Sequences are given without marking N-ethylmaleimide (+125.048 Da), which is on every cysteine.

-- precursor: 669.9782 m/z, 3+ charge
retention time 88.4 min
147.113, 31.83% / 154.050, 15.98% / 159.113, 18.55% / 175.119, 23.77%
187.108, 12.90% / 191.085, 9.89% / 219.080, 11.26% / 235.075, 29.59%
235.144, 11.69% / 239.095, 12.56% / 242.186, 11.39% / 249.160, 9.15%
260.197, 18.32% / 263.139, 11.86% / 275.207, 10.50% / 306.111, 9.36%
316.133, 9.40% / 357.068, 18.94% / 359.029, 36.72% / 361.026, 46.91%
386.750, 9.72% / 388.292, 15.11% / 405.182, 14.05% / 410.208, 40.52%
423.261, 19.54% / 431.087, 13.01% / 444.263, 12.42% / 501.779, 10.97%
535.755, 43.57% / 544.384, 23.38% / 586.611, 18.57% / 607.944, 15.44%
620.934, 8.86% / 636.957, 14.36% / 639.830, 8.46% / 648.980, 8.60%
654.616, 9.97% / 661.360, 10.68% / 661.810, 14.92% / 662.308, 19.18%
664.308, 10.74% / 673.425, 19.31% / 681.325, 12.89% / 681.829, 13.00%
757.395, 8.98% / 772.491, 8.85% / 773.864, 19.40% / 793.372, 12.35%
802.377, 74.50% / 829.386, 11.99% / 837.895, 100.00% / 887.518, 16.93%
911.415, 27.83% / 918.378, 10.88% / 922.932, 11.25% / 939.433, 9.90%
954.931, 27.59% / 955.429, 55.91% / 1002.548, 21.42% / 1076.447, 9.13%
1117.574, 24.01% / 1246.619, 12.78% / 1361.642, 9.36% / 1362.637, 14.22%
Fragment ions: 147.113: y1 +K, 275.207: y2 +K, 388.292: y3 +L, 544.384: y5 +GV, 673.425: y6 +E, 772.491: y7 +V, 386.750: y7 2+, 887.518: y8 +D, 444.263: y8 2+, 1002.548: y9 +D, 501.779: y9 2+, 1117.574: y10 +D, 1246.619: y11 +E, 1361.642: y12 +D, 681.325: y12 2+, 773.864: y14 2+ +GQ, 802.377: y15 2+ +G, 837.895: y16 2+ +A, 911.415: y17 2+ +M[Oxidation], 607.944: y17 3+, 954.931: y18 2+ +S, 636.957: y18 3+, 187.108: b2 +VS, 405.182: b4 +M[Oxidation]A, 793.372: y15-H2O 2+, 829.386: y16-NH3 2+, 922.932: y18-CH4SO 2+, 316.133: b3-H2O, 159.113: a2, 664.308: precursor-NH3 3+, 191.085: int M[Oxidation]A-CO, 219.080: int M[Oxidation]A, 235.075: int SM[Oxidation], 242.186: int LK, 306.111: int SM[Oxidation]A, 681.829: y12 2+ iso1, 955.429: y18 2+ iso1, 1362.637: y12 iso1
Proposed peptide: VSM[Oxidation]AGGQDEDDDVEGVLKK
Estimated probability: 99%
PTMs: oxidation on M3 | Chemical formula: C81H134N22O35S | Cleavages seen: 16 of 18 | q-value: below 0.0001 | Protein match: Eukaryotic translation initiation factor 4G2, isoform A (eIF4G2, Q9VCH1) | Location: 1258-1276 | Observed mass: 2006.913 Da | Residues whose order the peaks leave open: G6-Q7, G15-V16

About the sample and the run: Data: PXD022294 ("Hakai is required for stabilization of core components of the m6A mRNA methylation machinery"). This one is from Drosophila melanogaster. Sample conditions: strain: S2R+; material: cells; genotype: control knockdown (lacZ dsRNA). The protein sample was treated with trypsin for digestion. Setup: Q Exactive Plus, HCD.